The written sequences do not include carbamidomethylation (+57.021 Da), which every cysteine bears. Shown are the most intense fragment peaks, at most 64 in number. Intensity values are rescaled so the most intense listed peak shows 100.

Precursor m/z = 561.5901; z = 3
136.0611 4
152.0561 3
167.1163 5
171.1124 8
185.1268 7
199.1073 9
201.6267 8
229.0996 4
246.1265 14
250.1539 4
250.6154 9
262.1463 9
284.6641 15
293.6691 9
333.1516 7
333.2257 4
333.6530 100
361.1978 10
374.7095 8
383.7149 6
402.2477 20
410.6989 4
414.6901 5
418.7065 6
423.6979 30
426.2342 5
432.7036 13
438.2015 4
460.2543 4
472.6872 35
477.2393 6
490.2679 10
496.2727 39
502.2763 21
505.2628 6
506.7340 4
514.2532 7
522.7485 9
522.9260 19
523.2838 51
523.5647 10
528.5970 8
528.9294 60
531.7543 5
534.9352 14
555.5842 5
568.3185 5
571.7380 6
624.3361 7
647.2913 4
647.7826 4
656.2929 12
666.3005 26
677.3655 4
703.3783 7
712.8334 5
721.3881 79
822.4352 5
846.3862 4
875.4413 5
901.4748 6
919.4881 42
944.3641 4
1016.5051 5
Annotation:
185.1268 → y1+ +R[Label:13C(6)15N(4)]
426.2342 → y4+ +GPS
523.2838 → y5+ +P
262.1463 → y5++
624.3361 → y6+ +T
721.3881 → y7+ +P
361.1978 → y7++
822.4352 → y8+ +T
919.4881 → y9+ +P
460.2543 → y9++
333.2257 → b2+ +R[Label:13C(6)15N(4)]R[Label:13C(6)15N(4)]
167.1163 → b2++
250.6154 → b3++ +S[Phospho]
703.3783 → y7-H2O+
901.4748 → y9-H2O+
402.2477 → b3-H3PO4+
201.6267 → b3-H3PO4++
250.1539 → b4-H3PO4++
666.3005 → b5-H3PO4+
333.6530 → b5-H3PO4++
944.3641 → b7-H2O+
432.7036 → b7-H3PO4++
472.6872 → b7-H2O++
531.7543 → b9-H3PO4++
571.7380 → b9-H2O++
528.9294 → precursor-H3PO4+++
555.5842 → precursor-H2O+++
171.1124 → int. PT-CO
199.1073 → int. PT
First choice: R[Label:13C(6)15N(4)]R[Label:13C(6)15N(4)]S[Phospho]PS[Phospho]PTPTPGPSR[Label:13C(6)15N(4)] [very strong]
Calculated mass: 1681.7481 Da
Mass error: +0.2 ppm
Explained intensity: 63%
Cleavages seen: 9 of 13
Observed mass: 1681.748 Da

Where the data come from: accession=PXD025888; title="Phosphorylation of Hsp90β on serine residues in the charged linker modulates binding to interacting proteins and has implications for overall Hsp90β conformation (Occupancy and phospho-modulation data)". Organism: Homo sapiens. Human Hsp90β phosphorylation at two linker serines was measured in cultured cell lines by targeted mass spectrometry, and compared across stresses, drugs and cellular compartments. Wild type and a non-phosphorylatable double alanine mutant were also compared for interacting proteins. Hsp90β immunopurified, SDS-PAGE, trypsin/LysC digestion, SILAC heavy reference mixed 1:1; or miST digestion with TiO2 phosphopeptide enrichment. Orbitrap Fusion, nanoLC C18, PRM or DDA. The peptides were measured on Orbitrap Fusion.